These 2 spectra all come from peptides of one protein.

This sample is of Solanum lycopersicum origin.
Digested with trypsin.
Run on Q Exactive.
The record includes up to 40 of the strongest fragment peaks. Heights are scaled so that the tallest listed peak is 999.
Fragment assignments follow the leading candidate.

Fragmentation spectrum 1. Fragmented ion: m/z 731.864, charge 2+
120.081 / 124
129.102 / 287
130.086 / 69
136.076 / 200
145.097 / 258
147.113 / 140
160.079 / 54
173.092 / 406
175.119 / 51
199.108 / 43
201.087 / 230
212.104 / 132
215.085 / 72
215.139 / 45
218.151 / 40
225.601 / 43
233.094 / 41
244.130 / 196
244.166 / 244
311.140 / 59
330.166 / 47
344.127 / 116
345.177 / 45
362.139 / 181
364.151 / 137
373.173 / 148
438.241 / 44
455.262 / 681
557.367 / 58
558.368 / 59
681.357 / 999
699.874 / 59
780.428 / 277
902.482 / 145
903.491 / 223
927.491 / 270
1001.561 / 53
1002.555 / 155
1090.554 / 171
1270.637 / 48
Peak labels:
mz,ion
120.081,imm(F)
129.102,y1-H2O
130.086,y1-NH3
136.076,imm(Y)
145.097,a2
147.113,y1
173.092,b2
201.087,internal AE
212.104,internal PN
244.130,b3
244.166,y2
311.140,internal YF
345.177,a4
364.151,internal AEY
373.173,b4
455.262,y4
681.357,y6
780.428,y7
927.491,y8
1090.554,y9
Top candidate: TAAEYFVPEPNPK
Chance of being right: 99%

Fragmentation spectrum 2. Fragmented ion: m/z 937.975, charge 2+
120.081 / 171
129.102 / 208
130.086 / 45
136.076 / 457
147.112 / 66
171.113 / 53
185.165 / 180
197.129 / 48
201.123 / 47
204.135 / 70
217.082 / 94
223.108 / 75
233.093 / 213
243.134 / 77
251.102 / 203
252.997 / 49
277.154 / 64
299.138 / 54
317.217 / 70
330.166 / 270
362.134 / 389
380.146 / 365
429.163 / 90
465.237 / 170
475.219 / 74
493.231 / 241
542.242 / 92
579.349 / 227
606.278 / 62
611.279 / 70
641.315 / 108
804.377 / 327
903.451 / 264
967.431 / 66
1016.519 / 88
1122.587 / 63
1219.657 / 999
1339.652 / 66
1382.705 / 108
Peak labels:
mz,ion
129.102,y1-H2O
130.086,y1-NH3
136.076,imm(Y)
147.112,y1
171.113,internal IG
204.135,y2
217.082,internal SE
223.108,a2
233.093,b2-H2O
243.134,internal EL
251.102,b2
277.154,internal LY
317.217,y3
330.166,internal SEL
362.134,b3-H2O
380.146,b3
429.163,internal PTDD
465.237,a4
475.219,b4-H2O
493.231,b4
542.242,internal PTDDL
579.349,y5
641.315,internal PTDDLV
1122.587,y10
1219.657,y11
1382.705,y12
Top candidate: YSELYPTDDLVYVIGK
Chance of being right: 99%

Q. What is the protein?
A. rhamnogalacturonan endolyase (A0A3Q7G5J3).

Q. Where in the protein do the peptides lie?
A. TAAEYFVPEPNPK (1028-1040), YSELYPTDDLVYVIGK (1062-1077).

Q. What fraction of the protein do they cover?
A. 29 of 1240 residues, which is 2%.